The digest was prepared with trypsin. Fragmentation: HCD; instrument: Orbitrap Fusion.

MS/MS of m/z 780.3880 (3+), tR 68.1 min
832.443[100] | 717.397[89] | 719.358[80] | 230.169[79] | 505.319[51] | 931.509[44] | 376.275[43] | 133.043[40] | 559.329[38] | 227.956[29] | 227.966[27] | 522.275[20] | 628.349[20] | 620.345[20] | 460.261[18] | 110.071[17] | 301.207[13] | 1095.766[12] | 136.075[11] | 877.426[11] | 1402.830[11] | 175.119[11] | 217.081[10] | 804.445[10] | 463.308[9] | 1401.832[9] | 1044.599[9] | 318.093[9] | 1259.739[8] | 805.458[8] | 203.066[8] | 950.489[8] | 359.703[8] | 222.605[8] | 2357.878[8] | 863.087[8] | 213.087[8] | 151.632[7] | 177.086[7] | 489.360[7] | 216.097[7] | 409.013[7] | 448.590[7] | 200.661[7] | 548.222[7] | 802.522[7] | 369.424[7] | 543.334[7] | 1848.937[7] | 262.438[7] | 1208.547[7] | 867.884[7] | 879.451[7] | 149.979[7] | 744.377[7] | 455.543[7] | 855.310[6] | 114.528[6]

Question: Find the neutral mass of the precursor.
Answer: 2338.142 Da, obtained as 3 × (m/z − 1.00728).

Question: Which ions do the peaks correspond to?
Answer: 376.275: y1 +K(tmt) | 505.319: y2 +E | 620.345: y3 +D | 717.397: y4 +P | 877.426: y5 +C(cam) | 460.261: b2 +(tmt)-ET | 559.329: b3 +V | 719.358: b4 +C(cam) | 832.443: b5 +I | 931.509: b6 +V | 1044.599: b7 +L | 804.445: a5 | 203.066: int. SD | 213.087: int. PD | 217.081: int. DT | 318.093: int. SDD | 133.043: imm C(cam) | 230.169: cleaved tag

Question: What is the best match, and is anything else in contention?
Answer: (tmt)-ETVC(cam)IVLSDDTC(cam)PDEK(tmt) - secure, 99%

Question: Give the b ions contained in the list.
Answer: b2, b3, b4, b5, b6 and b7.

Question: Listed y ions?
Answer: y1, y2, y3, y4 and y5.

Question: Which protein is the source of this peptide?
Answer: Transitional endoplasmic reticulum ATPase TER94 (TER94, Q7KN62), residues 63 to 78 (not unique: other genes encoding it, 1).